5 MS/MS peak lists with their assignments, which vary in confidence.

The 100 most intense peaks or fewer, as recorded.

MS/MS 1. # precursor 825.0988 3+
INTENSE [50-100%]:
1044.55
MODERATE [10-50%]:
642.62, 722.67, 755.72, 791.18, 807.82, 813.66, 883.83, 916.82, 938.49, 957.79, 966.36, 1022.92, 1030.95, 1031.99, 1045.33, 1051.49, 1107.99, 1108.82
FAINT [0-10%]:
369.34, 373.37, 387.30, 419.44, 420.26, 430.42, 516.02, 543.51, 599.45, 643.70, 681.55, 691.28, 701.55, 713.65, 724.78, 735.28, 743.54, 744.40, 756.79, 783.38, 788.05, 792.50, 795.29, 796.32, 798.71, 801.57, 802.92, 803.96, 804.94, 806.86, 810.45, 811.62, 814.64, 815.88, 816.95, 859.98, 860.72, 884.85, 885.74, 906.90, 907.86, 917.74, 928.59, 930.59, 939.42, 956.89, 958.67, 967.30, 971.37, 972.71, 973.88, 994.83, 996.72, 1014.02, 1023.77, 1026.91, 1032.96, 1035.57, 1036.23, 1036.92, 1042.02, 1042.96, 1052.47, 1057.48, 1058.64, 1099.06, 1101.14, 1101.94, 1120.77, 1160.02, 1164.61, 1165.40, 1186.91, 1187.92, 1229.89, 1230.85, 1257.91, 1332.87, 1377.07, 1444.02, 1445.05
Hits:
#1 N[+0.9840]GTLPDPSSTTNQEFQIVLGILK, 0.65
#2 NGTLPDPSSTTN[+0.9840]QEFQIVLGILK, 0.10
Too few site-determining ions to place the modification firmly.
Labelled peaks for the leading candidate:
* 369.34 = b4-H2O
* 373.37 = y3
* 387.30 = b4
* 430.42 = y4
* 543.51 = y5
* 599.45 = b6
* 642.62 = y6
* 643.70 = y6 M+1
* 701.55 = y12^2
* 722.67 = b14^2
* 755.72 = y7
* 756.79 = y7 M+1
* 802.92 = y14^2
* 859.98 = b16^2
* 883.83 = y8
* 884.85 = y8 M+1
* 916.82 = b17^2
* 938.49 = y17^2
* 966.36 = b18^2
* 1022.92 = b19^2
* 1030.95 = y9
* 1031.99 = y9 M+1
* 1044.55 = y19^2
* 1051.49 = b20^2
* 1107.99 = b21^2

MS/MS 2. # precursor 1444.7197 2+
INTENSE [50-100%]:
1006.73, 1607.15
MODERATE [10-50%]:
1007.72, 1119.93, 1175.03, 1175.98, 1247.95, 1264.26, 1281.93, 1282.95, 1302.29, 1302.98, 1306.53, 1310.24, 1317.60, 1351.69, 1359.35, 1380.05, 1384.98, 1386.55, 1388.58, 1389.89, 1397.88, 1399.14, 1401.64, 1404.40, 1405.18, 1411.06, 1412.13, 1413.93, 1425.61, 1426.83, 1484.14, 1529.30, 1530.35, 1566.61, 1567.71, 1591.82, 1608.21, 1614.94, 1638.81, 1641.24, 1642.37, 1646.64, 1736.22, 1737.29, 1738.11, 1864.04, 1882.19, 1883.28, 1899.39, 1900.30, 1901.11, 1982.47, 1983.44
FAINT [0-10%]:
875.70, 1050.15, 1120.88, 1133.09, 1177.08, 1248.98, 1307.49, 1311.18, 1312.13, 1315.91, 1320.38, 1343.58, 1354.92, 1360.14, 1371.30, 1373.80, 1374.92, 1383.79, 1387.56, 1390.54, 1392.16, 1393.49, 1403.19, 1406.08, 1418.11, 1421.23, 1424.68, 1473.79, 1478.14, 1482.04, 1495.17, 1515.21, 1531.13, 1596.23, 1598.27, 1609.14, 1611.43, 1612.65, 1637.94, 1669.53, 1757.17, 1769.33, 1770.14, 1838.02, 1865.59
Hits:
#1 IGISLDGFWYEPVYQIPQDVAASYR via the M+1 peak, 0.80
Labelled peaks:
* 1006.73 = y9
* 1007.72 = y9 M+1
* 1119.93 = y10
* 1120.88 = y10 M+1
* 1247.95 = y11
* 1248.98 = y11 M+1
* 1281.93 = b11
* 1282.95 = b11 M+1
* 1302.98 = y22^2
* 1411.06 = y12
* 1412.13 = y12 M+1
* 1478.14 = b13
* 1607.15 = y14
* 1608.21 = y14 M+1
* 1641.24 = b14
* 1642.37 = b14 M+1
* 1736.22 = y15
* 1737.29 = y15 M+1
* 1769.33 = b15
* 1770.14 = b15 M+1
* 1882.19 = b16
* 1883.28 = b16 M+1
* 1899.39 = y16
* 1900.30 = y16 M+1

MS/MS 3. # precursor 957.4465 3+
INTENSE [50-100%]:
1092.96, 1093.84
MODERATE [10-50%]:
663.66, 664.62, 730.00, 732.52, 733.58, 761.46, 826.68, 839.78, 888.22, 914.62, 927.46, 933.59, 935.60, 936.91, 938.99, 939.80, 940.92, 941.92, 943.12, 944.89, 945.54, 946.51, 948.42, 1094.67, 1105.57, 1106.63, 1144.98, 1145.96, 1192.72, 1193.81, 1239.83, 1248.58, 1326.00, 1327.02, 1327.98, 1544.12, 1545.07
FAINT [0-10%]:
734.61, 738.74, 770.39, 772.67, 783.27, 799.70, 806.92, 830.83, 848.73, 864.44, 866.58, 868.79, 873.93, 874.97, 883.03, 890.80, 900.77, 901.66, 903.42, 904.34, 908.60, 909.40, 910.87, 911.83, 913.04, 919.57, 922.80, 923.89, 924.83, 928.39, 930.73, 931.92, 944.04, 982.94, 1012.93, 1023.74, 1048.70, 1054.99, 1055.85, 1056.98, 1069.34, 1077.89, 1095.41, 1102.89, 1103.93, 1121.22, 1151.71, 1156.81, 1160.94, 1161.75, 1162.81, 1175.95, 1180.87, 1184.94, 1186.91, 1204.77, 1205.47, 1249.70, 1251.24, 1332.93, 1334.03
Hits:
#1 AAHADEAATTADLVLNLSGDGDGGGGASGGGGK via the M+1 peak, 0.80
Labelled peaks:
* 761.46 = y11
* 783.27 = b16^2
* 839.78 = b17^2
* 883.03 = b18^2
* 911.83 = b19^2
* 930.73 = y22^2
* 933.59 = y13
* 1048.70 = y14
* 1102.89 = y26^2
* 1105.57 = y15
* 1192.72 = y16
* 1193.81 = y16 M+1
* 1204.77 = b27^2

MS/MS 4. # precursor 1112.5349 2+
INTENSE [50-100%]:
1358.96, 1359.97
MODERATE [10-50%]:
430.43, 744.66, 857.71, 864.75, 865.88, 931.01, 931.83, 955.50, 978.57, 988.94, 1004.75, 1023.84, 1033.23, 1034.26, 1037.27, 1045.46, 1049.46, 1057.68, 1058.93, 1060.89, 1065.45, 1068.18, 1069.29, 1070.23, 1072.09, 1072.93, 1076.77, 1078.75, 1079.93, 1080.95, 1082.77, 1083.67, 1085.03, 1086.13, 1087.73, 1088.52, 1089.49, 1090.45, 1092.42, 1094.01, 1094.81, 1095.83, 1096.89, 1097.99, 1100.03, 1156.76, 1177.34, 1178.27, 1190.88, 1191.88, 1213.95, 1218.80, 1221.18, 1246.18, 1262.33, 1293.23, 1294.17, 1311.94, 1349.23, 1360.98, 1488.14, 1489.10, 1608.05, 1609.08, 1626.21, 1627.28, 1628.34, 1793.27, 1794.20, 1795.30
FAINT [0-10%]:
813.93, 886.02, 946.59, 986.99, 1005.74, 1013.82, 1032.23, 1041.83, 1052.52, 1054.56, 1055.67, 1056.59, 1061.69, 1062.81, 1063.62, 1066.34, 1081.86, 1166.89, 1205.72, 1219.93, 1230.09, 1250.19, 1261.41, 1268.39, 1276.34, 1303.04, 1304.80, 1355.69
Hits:
#1 FVDMENKPAWFLEANPEGK via the M+2 peak, 0.75
Labelled peaks:
* 931.01 = y16^2
* 1358.96 = y12
* 1359.97 = y12 M+1

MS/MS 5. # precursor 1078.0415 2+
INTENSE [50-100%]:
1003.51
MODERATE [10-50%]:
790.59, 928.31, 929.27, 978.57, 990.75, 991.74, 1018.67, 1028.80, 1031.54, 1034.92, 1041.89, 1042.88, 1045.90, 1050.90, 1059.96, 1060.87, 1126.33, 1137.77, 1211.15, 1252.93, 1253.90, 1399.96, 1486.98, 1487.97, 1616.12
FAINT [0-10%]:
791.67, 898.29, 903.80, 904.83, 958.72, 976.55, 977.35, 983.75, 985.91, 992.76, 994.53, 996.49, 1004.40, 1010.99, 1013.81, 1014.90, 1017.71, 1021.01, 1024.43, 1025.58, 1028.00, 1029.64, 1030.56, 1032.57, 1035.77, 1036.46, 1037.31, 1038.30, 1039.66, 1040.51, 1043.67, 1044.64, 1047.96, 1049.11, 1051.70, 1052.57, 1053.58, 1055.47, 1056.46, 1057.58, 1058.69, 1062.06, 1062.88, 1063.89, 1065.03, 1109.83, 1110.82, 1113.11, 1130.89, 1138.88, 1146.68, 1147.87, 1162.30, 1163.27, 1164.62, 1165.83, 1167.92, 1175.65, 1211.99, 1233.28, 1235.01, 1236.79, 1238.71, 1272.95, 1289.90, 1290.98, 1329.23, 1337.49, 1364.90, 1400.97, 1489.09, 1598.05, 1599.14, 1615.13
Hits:
#1 LAQNLQSFDFSLSEQDLAK via the M+1 peak, 0.99
Intensity explained: 22%
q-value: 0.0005
Residues the ladder does not order: L1-L5, S13-K19
Labelled peaks:
* 790.59 = y7
* 791.67 = y7 M+1
* 903.80 = y8
* 990.75 = y9
* 991.74 = y9 M+1
* 1017.71 = b9
* 1137.77 = y10
* 1138.88 = y10 M+1
* 1146.68 = b10-H2O
* 1147.87 = b10-H2O M+1
* 1252.93 = y11
* 1253.90 = y11 M+1
* 1364.90 = b12
* 1399.96 = y12
* 1400.97 = y12 M+1
* 1486.98 = y13
* 1487.97 = y13 M+1
* 1615.13 = y14

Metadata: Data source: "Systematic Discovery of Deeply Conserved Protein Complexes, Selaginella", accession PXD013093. Sampled organism(s): Selaginella moellendorffii. Proteins were cut into peptides with trypsin. The data come from Orbitrap Fusion Lumos. The fragment scans are low resolution (about ±0.5 m/z).